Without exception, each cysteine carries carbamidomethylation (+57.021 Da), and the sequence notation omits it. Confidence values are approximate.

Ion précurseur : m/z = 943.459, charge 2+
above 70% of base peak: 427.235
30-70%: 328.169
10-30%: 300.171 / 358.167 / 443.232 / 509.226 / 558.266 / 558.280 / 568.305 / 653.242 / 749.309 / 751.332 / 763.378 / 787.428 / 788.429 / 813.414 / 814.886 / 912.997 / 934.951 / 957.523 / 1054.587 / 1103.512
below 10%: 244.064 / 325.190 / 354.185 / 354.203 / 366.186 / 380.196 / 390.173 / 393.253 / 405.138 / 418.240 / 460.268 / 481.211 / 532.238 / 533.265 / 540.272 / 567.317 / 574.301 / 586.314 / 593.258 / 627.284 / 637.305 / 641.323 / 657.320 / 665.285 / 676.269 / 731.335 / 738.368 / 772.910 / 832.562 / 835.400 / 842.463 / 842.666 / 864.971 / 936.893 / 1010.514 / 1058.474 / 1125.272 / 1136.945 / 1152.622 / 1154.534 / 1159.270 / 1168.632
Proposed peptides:
1) [Formyl]-WLVMCNPGLAEVIAER: 40%
Measured neutral mass: 1884.903 Da
Peaks accounted for:
  787.428 y7
  957.523 y9
  1054.587 y10
  1168.632 y11
  328.169 b2
  427.235 b3
  558.280 b4
  358.167 y3-NH3
  540.272 b4-H2O
  300.171 a2
  934.951 precursor-NH3++
  567.317 int PGLAEV
  788.429 y7 isotope

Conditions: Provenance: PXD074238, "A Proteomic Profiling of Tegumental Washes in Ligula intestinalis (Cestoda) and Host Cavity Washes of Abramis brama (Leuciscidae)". Washes in PBS with protease inhibitors; SDS lysis, TCEP reduction, chloroacetamide alkylation, S-Trap trypsin digestion; nano-LC on Aurora C18 column, 70-min gradient; timsTOF Pro positive-mode DDA-PASEF. Recorded for this sample: extract: PBS wash with protease inhibitors. enzyme=trypsin. Spectra were acquired on timsTOF Pro.